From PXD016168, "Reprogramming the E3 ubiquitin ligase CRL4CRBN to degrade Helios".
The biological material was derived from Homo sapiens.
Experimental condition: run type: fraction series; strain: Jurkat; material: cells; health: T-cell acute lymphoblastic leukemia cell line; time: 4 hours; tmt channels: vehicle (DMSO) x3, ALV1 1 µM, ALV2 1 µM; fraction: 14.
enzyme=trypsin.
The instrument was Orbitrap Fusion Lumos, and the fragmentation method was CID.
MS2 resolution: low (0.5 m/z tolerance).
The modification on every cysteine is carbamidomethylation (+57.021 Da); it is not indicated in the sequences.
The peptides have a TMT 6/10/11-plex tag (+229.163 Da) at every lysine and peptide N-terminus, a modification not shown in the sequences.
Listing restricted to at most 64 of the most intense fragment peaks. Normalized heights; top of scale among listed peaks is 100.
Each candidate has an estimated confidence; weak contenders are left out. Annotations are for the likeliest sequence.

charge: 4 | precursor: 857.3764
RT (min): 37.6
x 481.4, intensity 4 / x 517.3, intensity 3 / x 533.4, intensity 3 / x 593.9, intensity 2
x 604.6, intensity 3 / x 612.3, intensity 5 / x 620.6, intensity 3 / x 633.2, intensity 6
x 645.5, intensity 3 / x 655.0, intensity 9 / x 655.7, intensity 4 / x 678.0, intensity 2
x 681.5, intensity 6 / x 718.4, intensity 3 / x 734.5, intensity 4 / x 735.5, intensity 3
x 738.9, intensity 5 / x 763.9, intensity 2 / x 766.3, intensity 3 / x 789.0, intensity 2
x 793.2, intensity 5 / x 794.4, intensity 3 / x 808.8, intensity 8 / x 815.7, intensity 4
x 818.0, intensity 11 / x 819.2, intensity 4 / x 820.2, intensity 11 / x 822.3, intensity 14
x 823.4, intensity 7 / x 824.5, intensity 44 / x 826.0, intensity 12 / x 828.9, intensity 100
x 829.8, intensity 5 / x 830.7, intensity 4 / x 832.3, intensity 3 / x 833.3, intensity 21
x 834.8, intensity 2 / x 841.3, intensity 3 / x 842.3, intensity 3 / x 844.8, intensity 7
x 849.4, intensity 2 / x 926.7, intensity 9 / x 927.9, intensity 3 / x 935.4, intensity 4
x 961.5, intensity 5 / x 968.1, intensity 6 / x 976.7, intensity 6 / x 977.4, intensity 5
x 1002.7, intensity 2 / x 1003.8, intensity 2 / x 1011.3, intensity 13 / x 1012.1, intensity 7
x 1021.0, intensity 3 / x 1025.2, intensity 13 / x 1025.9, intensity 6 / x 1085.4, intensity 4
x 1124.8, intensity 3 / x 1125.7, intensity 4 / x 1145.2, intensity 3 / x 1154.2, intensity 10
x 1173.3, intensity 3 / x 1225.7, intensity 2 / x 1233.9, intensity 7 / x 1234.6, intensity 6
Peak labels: 533.4 [y4], 935.4 [y8], 655.0 [y11^2], 1025.2 [y15^2], 517.3 [b3], 718.4 [b5], 832.3 [b6], 961.5 [b7], 1011.3 [b15-98^2]
Proposed peptides:
1. SSLSNNECGSLDKTS(ph)PEM(ox)SNSNNDER (prob. 0.85)
Chemical formula: C125[13C]8H219N38[15N]2O59PS2
Bond coverage: 8 of 25
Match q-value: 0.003
Source protein: Telomere-associated protein RIF1 (RIF1, Q5UIP0)
Position in protein: 1148-1173
Species: Homo sapiens
Precursor neutral mass: 3425.476 Da